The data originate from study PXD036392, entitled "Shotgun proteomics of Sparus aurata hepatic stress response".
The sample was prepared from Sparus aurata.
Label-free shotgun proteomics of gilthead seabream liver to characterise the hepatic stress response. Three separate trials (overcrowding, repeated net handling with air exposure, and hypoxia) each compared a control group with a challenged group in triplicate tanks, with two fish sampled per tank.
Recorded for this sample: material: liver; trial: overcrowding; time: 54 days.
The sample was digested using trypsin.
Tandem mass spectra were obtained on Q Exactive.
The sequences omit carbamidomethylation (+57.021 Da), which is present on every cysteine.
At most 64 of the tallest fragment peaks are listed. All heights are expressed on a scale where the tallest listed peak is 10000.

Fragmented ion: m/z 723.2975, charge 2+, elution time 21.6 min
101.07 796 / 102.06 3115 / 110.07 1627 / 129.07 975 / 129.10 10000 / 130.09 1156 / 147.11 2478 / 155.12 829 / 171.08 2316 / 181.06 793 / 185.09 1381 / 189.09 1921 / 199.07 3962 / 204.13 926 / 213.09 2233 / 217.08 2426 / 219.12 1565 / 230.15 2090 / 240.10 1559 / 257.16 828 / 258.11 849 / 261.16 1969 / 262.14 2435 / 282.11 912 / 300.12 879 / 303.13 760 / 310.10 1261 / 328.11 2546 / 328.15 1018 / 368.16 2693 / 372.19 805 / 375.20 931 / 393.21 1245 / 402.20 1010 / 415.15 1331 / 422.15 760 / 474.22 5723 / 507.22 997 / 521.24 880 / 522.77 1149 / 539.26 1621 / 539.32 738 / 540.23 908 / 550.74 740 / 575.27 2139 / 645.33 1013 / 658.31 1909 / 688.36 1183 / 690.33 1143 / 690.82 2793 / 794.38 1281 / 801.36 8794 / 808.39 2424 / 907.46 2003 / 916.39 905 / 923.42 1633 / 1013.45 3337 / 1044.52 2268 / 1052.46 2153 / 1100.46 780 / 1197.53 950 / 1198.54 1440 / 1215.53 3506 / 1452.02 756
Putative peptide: ESESPDPETPDDK
Confidence: high, 99%
Modifications: none | Molecular formula: C58H88N14O29 | Theoretical neutral mass: 1444.5842 Da | Precursor error: -2.6 ppm | Share of listed intensity explained: 48% | Protein: SAP domain containing ribonucleoprotein (sarnp, A0A671UZD7) | Protein's organism: Sparus aurata | Order not fixed by the main ion series: E1-S2, P7-E8, P10-D11
Ions assigned: 129.10: y1-H2O, 801.36: y7, 474.22: y4, 199.07: b2-H2O, 1013.45: y9, 102.06: a1, 328.11: b3-H2O, 147.11: y1, 262.14: y2, 217.08: b2, 575.27: y5, 189.09: a2, 415.15: b4-H2O, 130.09: y1-NH3, 328.15: internal-PET, 507.22: y9++, 282.11: internal-SPD-H2O, 540.23: internal-PDPET, 916.39: y8, 300.12: internal-SPD, 550.74: y10++